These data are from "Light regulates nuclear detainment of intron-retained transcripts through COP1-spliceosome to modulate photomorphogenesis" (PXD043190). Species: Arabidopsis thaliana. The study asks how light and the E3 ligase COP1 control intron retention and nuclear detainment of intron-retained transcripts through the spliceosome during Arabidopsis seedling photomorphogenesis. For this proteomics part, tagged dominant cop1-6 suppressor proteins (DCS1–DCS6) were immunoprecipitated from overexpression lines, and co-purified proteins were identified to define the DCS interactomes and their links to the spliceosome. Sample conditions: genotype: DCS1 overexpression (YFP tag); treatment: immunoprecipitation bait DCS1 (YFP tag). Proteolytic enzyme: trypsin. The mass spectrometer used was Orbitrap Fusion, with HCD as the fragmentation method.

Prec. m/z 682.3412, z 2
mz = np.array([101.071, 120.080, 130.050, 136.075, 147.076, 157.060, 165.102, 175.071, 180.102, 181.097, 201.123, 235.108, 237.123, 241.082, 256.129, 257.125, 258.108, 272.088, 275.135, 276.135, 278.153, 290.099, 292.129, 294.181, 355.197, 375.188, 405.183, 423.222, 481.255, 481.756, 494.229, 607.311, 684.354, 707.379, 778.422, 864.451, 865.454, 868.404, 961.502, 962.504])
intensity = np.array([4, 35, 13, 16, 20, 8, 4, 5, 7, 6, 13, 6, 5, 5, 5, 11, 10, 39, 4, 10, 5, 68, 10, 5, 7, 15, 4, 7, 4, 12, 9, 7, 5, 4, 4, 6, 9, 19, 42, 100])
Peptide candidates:
1. SSDIPSAVLSEMK (very high, 99%)
Modifications: none | Molecular formula: C57H98N14O22S | Bonds covered: 7 of 12 | Stretches of unproven order: S6-V8, S10-E11, M12-K13
Ion assignments:
147.076 a2
157.060 b2-H2O
175.071 b2
256.129 internal PSA
272.088 b3-H2O
278.153 y2
290.099 b3
355.197 internal PSAV
481.255 y9^2+
494.229 y4
607.311 y5
864.451 y8
961.502 y9